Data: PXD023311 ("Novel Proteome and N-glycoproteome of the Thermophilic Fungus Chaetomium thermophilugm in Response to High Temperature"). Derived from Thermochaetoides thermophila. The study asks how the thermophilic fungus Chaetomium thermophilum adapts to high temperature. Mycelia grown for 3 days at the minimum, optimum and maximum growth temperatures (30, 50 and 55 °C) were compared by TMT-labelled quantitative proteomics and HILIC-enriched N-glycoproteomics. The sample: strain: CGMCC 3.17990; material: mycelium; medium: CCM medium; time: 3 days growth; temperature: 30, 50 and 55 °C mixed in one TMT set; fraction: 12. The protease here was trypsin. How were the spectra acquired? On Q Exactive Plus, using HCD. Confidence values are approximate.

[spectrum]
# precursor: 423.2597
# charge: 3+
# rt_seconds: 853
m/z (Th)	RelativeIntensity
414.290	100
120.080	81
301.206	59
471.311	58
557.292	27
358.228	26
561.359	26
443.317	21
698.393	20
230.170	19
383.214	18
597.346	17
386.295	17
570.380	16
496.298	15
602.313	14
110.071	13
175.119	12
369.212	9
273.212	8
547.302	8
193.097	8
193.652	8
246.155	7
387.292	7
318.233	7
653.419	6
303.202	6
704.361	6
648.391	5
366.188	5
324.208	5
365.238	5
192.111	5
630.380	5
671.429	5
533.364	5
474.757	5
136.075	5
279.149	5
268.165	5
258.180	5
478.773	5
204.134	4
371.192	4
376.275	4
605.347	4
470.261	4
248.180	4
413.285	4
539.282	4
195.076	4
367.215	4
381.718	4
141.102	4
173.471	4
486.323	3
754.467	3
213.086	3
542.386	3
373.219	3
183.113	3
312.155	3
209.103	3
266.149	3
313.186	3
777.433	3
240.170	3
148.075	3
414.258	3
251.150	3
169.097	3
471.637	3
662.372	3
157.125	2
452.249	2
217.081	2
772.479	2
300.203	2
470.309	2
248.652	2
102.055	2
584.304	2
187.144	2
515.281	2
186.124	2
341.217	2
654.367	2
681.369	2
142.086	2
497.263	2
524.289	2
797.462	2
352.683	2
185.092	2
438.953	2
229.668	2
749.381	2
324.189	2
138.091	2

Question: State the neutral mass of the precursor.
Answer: Result 1266.757 Da; calc: (m/z − 1.00728) × 3.

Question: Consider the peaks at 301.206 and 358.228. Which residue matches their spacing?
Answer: Observed 57.022, residue mass 57.021, matched to glycine (G).

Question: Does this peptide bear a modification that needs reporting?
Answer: Yes, modified as follows: a TMT 6/10/11-plex tag on the N-terminus.

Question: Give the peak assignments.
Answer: 110.071 is immonium H, 175.119 is y1, 192.111 is y3++, 230.170 is whole tag, 246.155 is y2, 248.652 is y4++, 273.212 is a1, 301.206 is b1, 358.228 is b2, 366.188 is y3-NH3, 383.214 is y3, 443.317 is a3, 471.311 is b3, 496.298 is y4, 542.386 is a4, 570.380 is b4, 597.346 is y5, 653.419 is b5-H2O, 671.429 is b5, 681.369 is y6-NH3, 698.393 is y6, 754.467 is b6-H2O, 772.479 is b6, 797.462 is y7

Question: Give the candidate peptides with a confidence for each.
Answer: (+229.16)-AGIVTTLHAR
Match probability: 99%

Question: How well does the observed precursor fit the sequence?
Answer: Theoretical m/z = 423.2610, thus error = -3.0 ppm.

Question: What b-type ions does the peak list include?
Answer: b1, b2, b3, b4, b5 and b6.